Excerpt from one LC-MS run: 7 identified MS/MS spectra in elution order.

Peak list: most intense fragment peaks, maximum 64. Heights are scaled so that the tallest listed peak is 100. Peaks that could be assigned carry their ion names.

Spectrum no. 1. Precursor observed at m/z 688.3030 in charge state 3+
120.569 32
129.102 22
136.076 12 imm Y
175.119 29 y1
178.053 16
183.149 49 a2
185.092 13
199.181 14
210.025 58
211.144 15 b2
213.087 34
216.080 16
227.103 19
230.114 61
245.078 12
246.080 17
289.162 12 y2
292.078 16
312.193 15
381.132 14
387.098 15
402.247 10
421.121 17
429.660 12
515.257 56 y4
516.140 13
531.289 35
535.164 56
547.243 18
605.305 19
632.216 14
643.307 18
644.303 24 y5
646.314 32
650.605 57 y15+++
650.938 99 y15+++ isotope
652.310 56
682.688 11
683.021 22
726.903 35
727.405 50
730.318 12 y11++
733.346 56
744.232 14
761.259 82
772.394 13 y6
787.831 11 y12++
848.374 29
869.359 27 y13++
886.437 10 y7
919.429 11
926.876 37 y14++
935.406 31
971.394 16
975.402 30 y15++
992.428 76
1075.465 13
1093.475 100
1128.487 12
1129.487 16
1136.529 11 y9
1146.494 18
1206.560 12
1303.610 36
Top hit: LPDYDYC[Carbamidomethyl]SYNKEPENR, high, 90%
Looks chimeric with: C[Carbamidomethyl]MENPEPITGSDSDENLR [z=3] - b2 292.08, y3 402.25, b3 421.12, y4 531.29, b4 535.16, b5 632.22, y5 646.31, y6 733.35, b6 761.26, y7 848.37, y8 935.41, b8 971.39, y9 992.43, y10 1093.48, y11 1206.56, y12 1303.61

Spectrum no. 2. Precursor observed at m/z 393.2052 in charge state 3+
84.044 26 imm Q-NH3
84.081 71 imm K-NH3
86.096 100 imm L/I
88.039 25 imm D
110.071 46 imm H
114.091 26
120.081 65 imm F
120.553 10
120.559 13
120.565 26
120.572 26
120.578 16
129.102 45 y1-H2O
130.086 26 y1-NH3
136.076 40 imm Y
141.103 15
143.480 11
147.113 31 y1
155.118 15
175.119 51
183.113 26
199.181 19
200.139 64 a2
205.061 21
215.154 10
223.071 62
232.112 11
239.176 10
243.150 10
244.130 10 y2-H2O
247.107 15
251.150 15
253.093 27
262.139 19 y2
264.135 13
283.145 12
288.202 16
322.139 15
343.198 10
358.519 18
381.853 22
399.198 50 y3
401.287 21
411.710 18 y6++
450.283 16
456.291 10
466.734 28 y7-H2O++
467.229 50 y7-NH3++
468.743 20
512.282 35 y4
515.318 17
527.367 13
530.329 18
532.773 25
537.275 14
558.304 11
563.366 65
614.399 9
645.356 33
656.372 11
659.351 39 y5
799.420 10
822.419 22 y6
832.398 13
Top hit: NLQYFIHDK, very high, 98%

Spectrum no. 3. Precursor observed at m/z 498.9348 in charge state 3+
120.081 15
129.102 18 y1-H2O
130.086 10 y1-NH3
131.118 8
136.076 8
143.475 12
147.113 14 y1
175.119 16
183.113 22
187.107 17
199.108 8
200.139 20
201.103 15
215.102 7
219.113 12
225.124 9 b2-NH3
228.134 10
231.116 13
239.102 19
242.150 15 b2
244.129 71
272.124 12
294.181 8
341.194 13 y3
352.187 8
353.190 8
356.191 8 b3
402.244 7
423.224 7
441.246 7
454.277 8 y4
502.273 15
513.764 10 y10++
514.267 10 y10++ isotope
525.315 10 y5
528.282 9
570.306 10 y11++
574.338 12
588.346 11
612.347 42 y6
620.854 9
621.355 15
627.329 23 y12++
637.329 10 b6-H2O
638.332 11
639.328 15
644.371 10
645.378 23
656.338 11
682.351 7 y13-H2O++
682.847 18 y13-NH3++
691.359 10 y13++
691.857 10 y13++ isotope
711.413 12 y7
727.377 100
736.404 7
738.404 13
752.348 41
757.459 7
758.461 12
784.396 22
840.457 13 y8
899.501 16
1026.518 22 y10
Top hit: IQNLGEEVSAIGHK, very high, 99%

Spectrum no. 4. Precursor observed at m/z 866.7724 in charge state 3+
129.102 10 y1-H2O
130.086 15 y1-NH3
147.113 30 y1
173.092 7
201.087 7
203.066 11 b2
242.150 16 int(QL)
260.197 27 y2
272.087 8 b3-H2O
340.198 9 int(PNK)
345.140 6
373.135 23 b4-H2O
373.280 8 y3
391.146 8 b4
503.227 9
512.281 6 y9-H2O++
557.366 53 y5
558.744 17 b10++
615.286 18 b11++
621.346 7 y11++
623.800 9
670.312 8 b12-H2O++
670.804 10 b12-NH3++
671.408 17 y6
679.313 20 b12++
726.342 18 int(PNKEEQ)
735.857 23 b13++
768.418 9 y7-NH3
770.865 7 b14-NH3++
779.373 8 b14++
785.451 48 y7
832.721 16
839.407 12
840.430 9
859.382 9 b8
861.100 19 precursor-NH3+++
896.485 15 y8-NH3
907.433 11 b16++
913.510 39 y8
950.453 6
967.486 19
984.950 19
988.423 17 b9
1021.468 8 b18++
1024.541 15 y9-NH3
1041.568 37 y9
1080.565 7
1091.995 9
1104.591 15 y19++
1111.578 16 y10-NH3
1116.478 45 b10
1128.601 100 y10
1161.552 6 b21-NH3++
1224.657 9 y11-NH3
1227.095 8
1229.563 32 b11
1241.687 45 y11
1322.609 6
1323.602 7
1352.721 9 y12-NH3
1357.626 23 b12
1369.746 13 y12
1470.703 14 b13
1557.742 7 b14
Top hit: SDSTPNKEEQLQLSQQNNPSLIK, very high, 99%

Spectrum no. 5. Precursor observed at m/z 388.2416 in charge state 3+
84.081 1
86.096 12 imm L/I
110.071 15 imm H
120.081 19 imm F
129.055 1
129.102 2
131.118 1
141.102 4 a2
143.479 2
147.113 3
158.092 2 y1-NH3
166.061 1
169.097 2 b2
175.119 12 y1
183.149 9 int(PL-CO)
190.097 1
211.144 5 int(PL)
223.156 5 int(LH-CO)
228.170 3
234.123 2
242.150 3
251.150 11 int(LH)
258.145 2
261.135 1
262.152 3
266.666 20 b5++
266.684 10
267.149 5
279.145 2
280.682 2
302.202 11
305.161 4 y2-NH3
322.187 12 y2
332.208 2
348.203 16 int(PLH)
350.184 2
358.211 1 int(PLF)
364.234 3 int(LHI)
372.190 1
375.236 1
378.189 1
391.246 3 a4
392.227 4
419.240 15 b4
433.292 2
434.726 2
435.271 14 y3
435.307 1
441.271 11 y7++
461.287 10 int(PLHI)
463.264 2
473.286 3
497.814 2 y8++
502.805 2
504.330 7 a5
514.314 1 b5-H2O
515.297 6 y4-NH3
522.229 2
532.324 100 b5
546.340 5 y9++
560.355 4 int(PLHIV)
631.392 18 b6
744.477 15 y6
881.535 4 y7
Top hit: APLHIVPLFR, very high, 99%

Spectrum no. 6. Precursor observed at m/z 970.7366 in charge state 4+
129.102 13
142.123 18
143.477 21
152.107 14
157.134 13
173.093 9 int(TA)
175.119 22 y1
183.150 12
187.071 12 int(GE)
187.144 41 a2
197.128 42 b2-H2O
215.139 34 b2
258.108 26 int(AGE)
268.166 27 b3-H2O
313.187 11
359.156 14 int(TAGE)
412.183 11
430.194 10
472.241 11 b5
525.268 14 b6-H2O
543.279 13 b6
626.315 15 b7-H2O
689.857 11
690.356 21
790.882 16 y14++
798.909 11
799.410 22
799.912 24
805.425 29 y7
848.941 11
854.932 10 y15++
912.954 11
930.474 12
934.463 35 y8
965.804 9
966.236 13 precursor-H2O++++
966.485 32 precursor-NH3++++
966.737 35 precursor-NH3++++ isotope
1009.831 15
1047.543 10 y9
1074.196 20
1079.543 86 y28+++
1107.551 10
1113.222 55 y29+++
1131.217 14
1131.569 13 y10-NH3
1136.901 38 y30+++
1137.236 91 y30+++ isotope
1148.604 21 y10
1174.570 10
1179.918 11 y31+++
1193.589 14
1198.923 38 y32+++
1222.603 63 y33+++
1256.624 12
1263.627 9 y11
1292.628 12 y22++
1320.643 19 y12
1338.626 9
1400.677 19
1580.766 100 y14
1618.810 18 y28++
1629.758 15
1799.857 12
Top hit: LTAGEATPINLTNHSYFNLNKPYGDTIEGTEIMVR, high, 90%

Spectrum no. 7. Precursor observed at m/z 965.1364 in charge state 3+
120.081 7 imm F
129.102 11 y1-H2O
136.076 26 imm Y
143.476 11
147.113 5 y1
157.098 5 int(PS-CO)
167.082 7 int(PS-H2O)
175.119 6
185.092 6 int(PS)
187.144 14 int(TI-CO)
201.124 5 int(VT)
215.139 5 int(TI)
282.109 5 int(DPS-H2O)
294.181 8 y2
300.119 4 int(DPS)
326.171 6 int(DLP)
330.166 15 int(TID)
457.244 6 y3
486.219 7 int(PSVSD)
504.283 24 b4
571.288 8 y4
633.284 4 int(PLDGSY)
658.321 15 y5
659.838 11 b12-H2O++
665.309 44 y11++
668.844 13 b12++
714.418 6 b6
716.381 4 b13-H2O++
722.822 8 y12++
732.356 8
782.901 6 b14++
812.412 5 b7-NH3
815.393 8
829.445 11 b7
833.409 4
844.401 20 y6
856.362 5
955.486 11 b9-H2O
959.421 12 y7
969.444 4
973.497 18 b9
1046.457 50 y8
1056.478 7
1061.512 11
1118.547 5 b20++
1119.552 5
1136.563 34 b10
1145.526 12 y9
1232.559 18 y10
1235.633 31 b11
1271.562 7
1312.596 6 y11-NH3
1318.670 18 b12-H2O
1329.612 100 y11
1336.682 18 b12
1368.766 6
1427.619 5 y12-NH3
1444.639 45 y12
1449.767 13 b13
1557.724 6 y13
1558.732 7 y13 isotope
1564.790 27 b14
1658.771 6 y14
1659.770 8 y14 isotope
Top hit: KFDLPLDGSYVTIDPSVSDWSNYFK, very high, 99%

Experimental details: The digest was prepared with trypsin. Instrument | Orbitrap Ascend.